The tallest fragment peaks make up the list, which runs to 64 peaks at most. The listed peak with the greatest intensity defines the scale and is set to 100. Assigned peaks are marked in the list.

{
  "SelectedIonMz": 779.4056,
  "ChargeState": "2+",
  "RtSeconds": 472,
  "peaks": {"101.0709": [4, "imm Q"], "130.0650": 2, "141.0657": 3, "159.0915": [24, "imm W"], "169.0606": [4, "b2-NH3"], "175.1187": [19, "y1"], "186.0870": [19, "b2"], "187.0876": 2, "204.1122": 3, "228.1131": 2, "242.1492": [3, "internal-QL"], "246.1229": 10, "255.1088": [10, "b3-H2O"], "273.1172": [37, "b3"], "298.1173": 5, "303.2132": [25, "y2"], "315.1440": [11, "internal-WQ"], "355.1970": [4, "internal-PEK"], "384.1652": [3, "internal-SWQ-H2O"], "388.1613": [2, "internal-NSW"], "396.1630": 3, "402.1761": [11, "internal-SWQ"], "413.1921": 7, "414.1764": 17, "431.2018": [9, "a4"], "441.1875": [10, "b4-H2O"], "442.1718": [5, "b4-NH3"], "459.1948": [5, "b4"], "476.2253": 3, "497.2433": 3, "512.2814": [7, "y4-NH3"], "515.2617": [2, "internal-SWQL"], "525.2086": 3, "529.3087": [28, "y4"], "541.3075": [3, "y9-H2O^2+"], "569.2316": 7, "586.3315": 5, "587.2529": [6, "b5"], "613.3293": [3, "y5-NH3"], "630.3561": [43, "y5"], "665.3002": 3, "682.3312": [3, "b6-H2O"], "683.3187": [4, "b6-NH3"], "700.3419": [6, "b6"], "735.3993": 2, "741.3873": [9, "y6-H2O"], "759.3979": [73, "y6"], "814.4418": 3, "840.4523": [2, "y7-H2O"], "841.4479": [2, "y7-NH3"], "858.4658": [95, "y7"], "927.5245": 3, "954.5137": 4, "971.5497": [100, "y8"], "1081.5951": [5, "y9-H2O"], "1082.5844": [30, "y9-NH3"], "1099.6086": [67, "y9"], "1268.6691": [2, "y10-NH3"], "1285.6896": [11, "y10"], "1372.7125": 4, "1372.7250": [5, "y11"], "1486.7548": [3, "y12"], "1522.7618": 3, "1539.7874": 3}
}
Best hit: ANSWQLVETPEKR (prob. 0.99)
PTMs: none
Error: +1.2 ppm
Matched intensity: 87%
Cleavages seen: 11 of 12
Precursor neutral mass: 1556.797 Da
Order taken from the database: P10-E11

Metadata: For digestion, trypsin was used. Recorded on Orbitrap Fusion Lumos.